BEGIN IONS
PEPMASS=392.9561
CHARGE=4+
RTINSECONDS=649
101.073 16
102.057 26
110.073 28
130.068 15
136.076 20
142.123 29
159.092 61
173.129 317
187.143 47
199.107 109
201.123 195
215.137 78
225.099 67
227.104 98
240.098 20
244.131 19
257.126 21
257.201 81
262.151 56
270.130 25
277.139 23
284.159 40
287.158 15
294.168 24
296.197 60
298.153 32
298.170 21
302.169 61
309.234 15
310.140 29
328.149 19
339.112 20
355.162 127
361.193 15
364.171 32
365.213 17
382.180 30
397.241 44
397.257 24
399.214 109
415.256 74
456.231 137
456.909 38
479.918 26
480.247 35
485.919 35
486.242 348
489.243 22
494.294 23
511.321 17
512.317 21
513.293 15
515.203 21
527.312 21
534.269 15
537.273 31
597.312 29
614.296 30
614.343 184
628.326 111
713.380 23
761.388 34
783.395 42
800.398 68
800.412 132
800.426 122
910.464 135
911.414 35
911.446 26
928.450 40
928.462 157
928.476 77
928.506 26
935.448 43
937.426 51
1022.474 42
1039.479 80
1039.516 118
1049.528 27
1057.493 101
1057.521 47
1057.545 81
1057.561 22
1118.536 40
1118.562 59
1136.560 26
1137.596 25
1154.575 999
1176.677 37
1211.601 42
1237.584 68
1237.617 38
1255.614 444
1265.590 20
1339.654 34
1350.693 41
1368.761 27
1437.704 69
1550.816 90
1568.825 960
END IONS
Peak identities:
m/z 101.073: imm. Q
m/z 102.057: imm. E
m/z 110.073: imm. H
m/z 159.092: imm. W
m/z 173.129: a2
m/z 187.143: internal LT-CO
m/z 199.107: internal TP
m/z 201.123: b2
m/z 215.137: internal LT
m/z 225.099: internal SH
m/z 227.104: internal PE
m/z 262.151: y2
m/z 284.159: internal SLT-H2O
m/z 294.168: internal HR
m/z 296.197: b3-H2O
m/z 302.169: internal SLT
m/z 310.140: internal TPE-H2O
m/z 328.149: internal TPE
m/z 355.162: internal PEQ
m/z 382.180: y3-NH3
m/z 397.241: b4-H2O
m/z 399.214: y3
m/z 415.256: b4
m/z 456.231: y7-NH3²⁺
m/z 456.909: y11³⁺
m/z 485.919: y12³⁺
m/z 486.242: y4
m/z 494.294: b5-H2O
m/z 512.317: b5
m/z 597.312: y5-NH3
m/z 614.343: y5
m/z 628.326: y10²⁺
m/z 783.395: y6-NH3
m/z 800.412: y6
m/z 910.464: y7-H2O
m/z 911.446: y7-NH3
m/z 928.476: y7
m/z 1039.516: y8-H2O
m/z 1057.521: y8
m/z 1136.560: y9-H2O
m/z 1154.575: y9
m/z 1237.617: y10-H2O
m/z 1255.614: y10
m/z 1350.693: y11-H2O
m/z 1437.704: y12-H2O
m/z 1568.825: precursor
Plausible peptides: {"LSLTPEQWKSHRS": "99%"}
Chemical formula: C69H109N21O21
Theoretical neutral mass: 1567.8107 Da
Precursor error: -9.8 ppm
Backbone bonds with an ion: 11 of 12
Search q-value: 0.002
Observed mass: 1567.795 Da
Order taken from the database: R12-S13

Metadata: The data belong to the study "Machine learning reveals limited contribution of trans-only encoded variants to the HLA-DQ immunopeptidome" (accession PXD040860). Organism: Homo sapiens. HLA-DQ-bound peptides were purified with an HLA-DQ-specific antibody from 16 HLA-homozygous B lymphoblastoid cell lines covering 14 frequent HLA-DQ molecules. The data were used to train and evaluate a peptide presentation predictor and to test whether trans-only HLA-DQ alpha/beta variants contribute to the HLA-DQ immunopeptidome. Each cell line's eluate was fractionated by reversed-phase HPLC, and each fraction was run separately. Sample details: run type: fraction series; strain: IHW09072; material: HLA-homozygous B lymphoblastoid cells; medium: RPMI with 15% fetal bovine serum and sodium pyruvate; extract: HLA-DQ-bound peptides (SPVL3 antibody affinity eluate); fraction: RP-HPLC fraction 19. A protease was not used on the sample before the peptides were measured. MS instrument: TripleTOF 5600.